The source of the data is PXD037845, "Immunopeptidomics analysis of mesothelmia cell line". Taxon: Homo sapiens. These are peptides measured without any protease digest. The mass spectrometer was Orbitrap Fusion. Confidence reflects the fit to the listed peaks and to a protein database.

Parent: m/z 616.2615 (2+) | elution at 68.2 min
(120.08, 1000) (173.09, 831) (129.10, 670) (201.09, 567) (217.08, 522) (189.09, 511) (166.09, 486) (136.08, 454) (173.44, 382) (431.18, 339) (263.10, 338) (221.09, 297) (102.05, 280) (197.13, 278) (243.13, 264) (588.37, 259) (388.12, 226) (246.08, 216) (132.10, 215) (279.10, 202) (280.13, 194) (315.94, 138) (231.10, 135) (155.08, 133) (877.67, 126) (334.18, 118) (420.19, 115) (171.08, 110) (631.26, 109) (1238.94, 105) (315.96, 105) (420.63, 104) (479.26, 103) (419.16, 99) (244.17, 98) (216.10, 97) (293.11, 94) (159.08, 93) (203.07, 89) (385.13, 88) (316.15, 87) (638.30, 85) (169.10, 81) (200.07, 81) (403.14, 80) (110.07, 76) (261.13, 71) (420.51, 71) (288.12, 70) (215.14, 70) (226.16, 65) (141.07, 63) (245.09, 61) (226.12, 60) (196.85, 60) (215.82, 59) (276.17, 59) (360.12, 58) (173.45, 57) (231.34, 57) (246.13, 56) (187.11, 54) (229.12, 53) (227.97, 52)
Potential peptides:
  AESDLDYGTNF [0.99]
Mods: none
Molecular formula: C53H74N12O22
Calculated monoisotopic mass: 1230.5041 Da
Precursor error: +3.6 ppm
Share of listed intensity explained: 41%
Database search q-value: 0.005
Ion assignments:
* 166.09 = y1
* 280.13 = y2
* 201.09 = b2
* 288.12 = b3
* 403.14 = b4
* 631.26 = b6
* 263.10 = y2-NH3
* 420.19 = y4-H2O
* 385.13 = b4-H2O
* 173.09 = a2
* 316.15 = internal SDL
* 431.18 = internal SDLD
* 102.05 = imm(E)
* 120.08 = imm(F)
* 136.08 = imm(Y)